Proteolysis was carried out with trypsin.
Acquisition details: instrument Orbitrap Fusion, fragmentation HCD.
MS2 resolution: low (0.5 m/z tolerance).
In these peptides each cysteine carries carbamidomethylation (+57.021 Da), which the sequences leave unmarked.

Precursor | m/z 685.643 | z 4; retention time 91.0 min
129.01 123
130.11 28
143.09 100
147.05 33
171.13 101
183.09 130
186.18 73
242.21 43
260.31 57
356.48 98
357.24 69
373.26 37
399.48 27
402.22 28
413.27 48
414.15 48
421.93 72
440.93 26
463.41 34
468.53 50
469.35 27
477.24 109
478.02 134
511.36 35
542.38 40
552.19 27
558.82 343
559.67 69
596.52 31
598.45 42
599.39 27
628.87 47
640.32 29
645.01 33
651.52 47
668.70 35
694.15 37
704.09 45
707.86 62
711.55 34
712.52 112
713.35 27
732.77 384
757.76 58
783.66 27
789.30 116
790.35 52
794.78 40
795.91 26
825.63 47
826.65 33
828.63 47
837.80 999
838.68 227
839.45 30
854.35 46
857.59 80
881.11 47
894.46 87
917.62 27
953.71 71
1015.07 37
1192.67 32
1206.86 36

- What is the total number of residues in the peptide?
  Number of residues: 26.

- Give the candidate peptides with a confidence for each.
  1. VAGKPVCLQLPIGAESSFKGVIDLIK: 0.99

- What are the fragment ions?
  143.09 -> a2, 171.13 -> b2, 260.31 -> y2, 356.48 -> b4 or y3-NH3, 477.24 -> b9 2+, 558.82 -> y16 3+, 704.09 -> y13 2+, 712.52 -> b7, 713.35 -> b7 M+1, 732.77 -> y14 2+, 757.76 -> y7, 789.30 -> y15 2+, 825.63 -> b8, 837.80 -> y16 2+, 857.59 -> y24 3+, 894.46 -> y17 2+, 953.71 -> b9, 1206.86 -> y11

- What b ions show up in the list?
  b2, b7, b8 and b9.